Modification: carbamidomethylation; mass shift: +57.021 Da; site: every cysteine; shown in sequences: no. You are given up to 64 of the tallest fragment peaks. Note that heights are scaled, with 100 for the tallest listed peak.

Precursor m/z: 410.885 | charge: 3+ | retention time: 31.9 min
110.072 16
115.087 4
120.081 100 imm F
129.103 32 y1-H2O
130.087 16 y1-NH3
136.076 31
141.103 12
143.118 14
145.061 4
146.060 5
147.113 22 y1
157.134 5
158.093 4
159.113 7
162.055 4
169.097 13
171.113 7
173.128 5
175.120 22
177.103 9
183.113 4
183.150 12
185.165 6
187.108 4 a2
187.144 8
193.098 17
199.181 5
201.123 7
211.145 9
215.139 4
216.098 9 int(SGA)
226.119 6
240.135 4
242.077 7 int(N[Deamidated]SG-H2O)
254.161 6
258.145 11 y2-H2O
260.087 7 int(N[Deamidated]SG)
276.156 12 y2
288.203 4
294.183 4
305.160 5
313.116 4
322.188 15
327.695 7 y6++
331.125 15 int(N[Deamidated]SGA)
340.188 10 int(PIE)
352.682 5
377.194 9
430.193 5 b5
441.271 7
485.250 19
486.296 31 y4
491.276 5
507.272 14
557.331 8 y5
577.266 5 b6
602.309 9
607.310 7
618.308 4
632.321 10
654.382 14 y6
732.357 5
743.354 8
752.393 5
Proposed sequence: VN[Deamidated]SGAFPAPIEK - high
Mods: deamidation on N2
Elemental formula: C56H87N13O18
Calculated monoisotopic mass: 1229.6292 Da
Matched intensity: 45%
Bonds covered: 6 of 11
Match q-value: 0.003
Residues the ladder does not order: V1-A5, P9-I10

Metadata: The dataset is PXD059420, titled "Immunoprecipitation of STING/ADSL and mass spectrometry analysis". The sample originates from Homo sapiens. The study looks for proteins that interact with STING under hypoxia in a breast cancer cell line, using anti-Flag immunoprecipitation of Flag-STING followed by gel separation and LC-MS/MS. It also maps phosphorylation of purified ADSL by IKKβ in an in vitro kinase assay. Recorded for this sample: strain: BT-549; material: cells; genotype: Flag-STING expression; treatment: anti-Flag immunoprecipitation. The protease used was trypsin. Recorded with HCD fragmentation (instrument: LTQ Orbitrap Elite).